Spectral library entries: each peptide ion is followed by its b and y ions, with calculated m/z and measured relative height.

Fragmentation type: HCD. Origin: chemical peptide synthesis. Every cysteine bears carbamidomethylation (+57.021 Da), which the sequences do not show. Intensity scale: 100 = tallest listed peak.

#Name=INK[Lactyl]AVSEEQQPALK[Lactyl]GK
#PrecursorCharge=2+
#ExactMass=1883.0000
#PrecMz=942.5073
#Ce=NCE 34
Peak m/z,Int.,label
147.113,7,y1
204.134,29,y2
228.134,16,b2
404.250,55,y3
428.250,80,b3
499.287,20,b4
517.334,26,y4
598.356,9,b5
685.424,100,y6
813.483,8,y7
941.541,10,y8
1070.584,12,y9
1199.627,8,y10
1286.659,42,y11
1385.727,19,y12
1456.764,9,y13
//

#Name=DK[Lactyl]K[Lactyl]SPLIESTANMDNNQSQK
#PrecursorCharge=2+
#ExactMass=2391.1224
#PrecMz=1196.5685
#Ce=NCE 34
Peak m/z,Int.,label
316.150,49,b2
362.203,19,y3
516.266,100,b3
603.298,25,b4
604.305,17,y5
718.348,32,y6
833.375,23,y7
964.415,14,y8
1078.458,28,y9
1149.495,23,y10
1250.543,14,y11
1337.575,34,y12
1466.618,35,y13
1789.839,20,y16
//

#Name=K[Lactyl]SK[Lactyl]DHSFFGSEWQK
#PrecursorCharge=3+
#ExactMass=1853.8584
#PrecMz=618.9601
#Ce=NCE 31
Peak m/z,Int.,label
147.113,90,y1
275.171,50,y2
288.155,4,b2
370.682,65,b5 2+
414.198,80,b6 2+
461.251,43,y3
487.733,6,b7 2+
488.271,8,b3
589.777,2,b9 2+
603.298,11,b4
626.791,10,y10 2+
633.293,17,b10 2+
677.325,24,y5
697.815,8,b11 2+
734.347,98,y6
740.357,21,b5
784.362,25,y12 2+
827.389,29,b6
827.878,100,y13 2+
881.415,77,y7
974.458,24,b7
1028.484,6,y8
1115.516,9,y9
1178.548,13,b9
1252.575,3,y10
1394.622,27,b11
//

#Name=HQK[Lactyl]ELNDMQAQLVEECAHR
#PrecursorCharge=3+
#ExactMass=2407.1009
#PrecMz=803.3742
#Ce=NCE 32
Peak m/z,Int.,label
175.119,6,y1
266.125,2,b2
298.145,1,b4 2+
312.178,1,y2
336.648,1,y5 2+
354.687,1,b5 2+
411.709,1,b6 2+
466.241,1,b3
469.222,4,b7 2+
534.743,1,b8 2+
595.283,2,b4
598.772,1,b9 2+
634.290,3,b10 2+
698.320,1,b11 2+
708.367,2,b5
754.862,1,b12 2+
801.331,1,y6
804.396,100,b13 2+
822.410,1,b6
937.437,5,b7
971.941,1,y16 2+
1013.483,1,y8
1068.478,2,b8
1136.028,1,y18 2+
1196.536,2,b9
1212.579,1,y10
1267.574,1,b10
1395.632,1,b11
//

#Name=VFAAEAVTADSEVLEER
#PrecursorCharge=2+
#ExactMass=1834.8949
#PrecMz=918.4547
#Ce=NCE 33
Peak m/z,Int.,label
175.119,35,y1
247.144,22,b2
304.162,17,y2
318.181,24,b3
389.218,7,b4
433.204,4,y3
518.261,8,b5
589.298,16,b6
645.357,7,y5
861.431,34,y7
976.458,27,y8
1047.495,34,y9
1148.543,100,y10
1247.611,53,y11
1318.649,39,y12
1447.691,18,y13
1518.728,7,y14
1589.765,7,y15
//

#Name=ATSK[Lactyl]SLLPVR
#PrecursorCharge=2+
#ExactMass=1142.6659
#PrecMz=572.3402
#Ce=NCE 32
Peak m/z,Int.,label
173.092,24,b2
175.119,32,y1
260.124,3,b3
274.140,1,b5 2+
274.187,3,y2
299.208,1,y5 2+
371.240,94,y3
442.782,3,y7 2+
460.240,3,b4
484.324,42,y4
485.284,1,b9 2+
486.298,5,y8 2+
547.272,1,b5
597.408,35,y5
660.356,2,b6
684.440,100,y6
773.440,1,b7
884.556,18,y7
971.588,45,y8
1072.636,1,y9
//